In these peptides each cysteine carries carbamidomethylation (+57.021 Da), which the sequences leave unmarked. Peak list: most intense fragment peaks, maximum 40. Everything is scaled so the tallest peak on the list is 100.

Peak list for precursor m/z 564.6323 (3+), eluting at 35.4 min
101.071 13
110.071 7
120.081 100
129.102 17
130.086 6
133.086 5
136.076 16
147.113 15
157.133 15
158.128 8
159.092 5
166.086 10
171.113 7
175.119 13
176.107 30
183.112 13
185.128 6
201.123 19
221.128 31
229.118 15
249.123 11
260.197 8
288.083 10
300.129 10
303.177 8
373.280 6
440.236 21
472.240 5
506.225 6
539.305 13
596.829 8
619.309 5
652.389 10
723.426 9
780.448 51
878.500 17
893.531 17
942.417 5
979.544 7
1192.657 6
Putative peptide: LDDGVGNQLGALVHQR, 99%
Calculated monoisotopic mass: 1690.8751 Da; Cleavages seen: 10 of 15; From protein: Far upstream element-binding protein 3 (FUBP3, Q96I24); Protein positions: 60-75; Organism: Homo sapiens; Order not shown by the fragments: L1-D2, D3-V5, G6-Q8
Fragment annotation: 780.45 [y7] | 440.24 [y3] | 201.12 [a2] | 893.53 [y8] | 229.12 [b2] | 101.07 [imm. Q] | 175.12 [y1] | 539.31 [y4] | 288.08 [DDG internal] | 652.39 [y5] | 300.13 [GNQ internal] | 723.43 [y6] | 596.83 [y11 2+] | 303.18 [y2] | 110.07 [imm. H] | 1192.66 [y11]

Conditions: Material from Homo sapiens was analysed. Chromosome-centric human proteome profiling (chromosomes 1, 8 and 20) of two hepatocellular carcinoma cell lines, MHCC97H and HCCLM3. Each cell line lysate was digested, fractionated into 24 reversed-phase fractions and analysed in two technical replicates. Sample details: run type: fraction series; strain: MHCC97H; material: cells; health: hepatocellular carcinoma; method: Q Exactive, data-dependent LC-MS/MS. Fragmentation | HCD.